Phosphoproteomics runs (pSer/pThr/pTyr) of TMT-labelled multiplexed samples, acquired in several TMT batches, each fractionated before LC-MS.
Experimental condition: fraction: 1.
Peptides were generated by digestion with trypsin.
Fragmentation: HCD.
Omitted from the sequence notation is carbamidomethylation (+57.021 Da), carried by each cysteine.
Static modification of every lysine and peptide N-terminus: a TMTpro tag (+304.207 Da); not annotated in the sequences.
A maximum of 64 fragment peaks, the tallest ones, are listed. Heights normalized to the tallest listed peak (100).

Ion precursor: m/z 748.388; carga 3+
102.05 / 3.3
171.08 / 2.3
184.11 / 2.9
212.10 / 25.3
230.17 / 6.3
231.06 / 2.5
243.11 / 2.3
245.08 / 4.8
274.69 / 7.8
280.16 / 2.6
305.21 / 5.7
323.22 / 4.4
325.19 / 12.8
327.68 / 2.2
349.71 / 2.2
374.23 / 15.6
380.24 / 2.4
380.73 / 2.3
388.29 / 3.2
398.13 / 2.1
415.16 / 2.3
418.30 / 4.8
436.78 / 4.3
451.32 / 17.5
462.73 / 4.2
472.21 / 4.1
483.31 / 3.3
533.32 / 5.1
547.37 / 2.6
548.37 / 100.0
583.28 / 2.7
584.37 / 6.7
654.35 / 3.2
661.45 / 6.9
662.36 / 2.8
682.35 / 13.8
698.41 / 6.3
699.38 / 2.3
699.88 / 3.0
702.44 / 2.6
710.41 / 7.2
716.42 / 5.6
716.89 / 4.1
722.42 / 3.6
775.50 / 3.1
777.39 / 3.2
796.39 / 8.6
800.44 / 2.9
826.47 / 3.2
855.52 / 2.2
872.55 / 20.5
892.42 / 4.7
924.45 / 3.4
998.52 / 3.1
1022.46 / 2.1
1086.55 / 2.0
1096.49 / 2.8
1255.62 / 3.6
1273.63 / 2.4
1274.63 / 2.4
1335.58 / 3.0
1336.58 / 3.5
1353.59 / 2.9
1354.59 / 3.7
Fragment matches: y1 +K 451.32, y2 +P 548.37, y2^2 274.69, y3 +L 661.45, y4 +N 775.50, y5 +P 872.55, y5^2 436.78, b1 +S[Phospho] 472.21, b3 +PL 682.35, b4 +N 796.39, b5 +Q 924.45, b7 +GD 1096.49, y5-NH3 855.52, b3-H3PO4 584.37, b4-H3PO4 698.41, b5-H3PO4 826.47, b7-H3PO4 998.52, b10-H3PO4 1273.63, b10-H2O 1353.59, a3 654.35, internal PN-CO 184.11, internal PN 212.10, internal NQ 243.11, internal PLN 325.19, internal NQGD 415.16, intact tag 305.21, b10-H3PO4 13C 1274.63, b10-H2O 13C 1354.59
Suggested sequence: S[Phospho]PLNQGDSSTPNLPK
Reliability: very strong
PTMs: phosphorylation on S1; Calculated mass: 2242.1492 Da; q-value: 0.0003; Neutral mass: 2242.142 Da